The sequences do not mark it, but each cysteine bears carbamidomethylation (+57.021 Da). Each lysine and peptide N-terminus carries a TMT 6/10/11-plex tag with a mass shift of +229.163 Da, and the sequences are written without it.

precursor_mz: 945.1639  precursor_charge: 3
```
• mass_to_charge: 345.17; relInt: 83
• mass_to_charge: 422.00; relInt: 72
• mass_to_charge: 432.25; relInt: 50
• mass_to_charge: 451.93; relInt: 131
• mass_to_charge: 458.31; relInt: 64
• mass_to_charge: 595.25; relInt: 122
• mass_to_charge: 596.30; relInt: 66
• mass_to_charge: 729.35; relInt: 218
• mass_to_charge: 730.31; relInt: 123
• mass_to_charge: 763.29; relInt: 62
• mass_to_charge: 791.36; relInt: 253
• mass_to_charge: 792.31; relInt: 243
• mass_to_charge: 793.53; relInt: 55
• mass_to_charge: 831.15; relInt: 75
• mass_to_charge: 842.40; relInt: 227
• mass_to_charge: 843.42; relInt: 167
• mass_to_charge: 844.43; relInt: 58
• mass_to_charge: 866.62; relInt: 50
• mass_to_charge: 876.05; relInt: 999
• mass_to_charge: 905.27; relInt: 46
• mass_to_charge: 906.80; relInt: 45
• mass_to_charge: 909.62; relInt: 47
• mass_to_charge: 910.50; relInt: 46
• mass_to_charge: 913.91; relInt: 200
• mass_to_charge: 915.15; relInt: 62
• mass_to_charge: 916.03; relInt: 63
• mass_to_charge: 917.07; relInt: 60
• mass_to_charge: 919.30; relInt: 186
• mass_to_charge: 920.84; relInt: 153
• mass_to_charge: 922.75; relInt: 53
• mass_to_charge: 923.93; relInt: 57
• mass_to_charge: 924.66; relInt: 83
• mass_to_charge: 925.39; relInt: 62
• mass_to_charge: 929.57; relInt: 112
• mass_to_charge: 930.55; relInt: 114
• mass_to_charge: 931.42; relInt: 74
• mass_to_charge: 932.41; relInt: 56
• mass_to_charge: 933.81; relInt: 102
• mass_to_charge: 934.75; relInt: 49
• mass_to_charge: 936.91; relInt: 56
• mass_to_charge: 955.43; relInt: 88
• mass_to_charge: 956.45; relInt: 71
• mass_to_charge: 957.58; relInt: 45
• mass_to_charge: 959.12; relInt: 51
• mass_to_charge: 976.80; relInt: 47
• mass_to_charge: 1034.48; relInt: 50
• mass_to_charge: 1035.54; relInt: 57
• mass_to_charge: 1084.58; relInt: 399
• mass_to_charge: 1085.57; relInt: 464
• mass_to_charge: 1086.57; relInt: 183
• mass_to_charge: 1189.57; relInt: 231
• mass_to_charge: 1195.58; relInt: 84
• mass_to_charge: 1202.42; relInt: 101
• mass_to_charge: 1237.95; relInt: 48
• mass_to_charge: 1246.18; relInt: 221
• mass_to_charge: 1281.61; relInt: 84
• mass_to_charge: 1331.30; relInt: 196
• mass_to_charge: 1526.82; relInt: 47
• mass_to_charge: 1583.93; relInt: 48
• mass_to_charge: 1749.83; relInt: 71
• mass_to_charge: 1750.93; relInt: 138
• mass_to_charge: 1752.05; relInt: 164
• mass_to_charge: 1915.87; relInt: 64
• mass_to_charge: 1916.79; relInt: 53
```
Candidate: MAPTVILEPAGGCLCDQPVHIAVR
Estimated probability: 0.99
Modified residues: only the fixed ones; Monoisotopic mass: 2832.4652 Da; Matched intensity: 26%; Bonds covered: 12 of 23; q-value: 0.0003; Organism: Mus musculus; Order not shown by the fragments: M1-A2, P3-V5, P9-C13, L14-C15, P18-V19, A22-R24
Annotated peaks: [(345.17, "y(3)"), (432.25, "b(2)"), (458.31, "y(4)"), (595.25, "y(5)"), (729.35, "b(5)"), (730.31, "b(5) 13C"), (791.36, "y(7)"), (842.40, "b(6)"), (919.30, "y(8)"), (955.43, "b(7)"), (1034.48, "y(9)"), (1084.58, "b(8)"), (1281.61, "a(11)"), (1526.82, "b(13)"), (1749.83, "y(16)")]

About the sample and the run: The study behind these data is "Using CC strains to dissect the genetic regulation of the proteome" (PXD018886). Organism: Mus musculus. Recorded for this sample: material: liver; strain: Collaborative Cross inbred strains (mixed); mixed: 10 Collaborative Cross mice of both sexes plus pooled reference channel. The protease used was trypsin. These are CID spectra acquired on Orbitrap Fusion Lumos. Fragment m/z values are accurate only to about 0.5.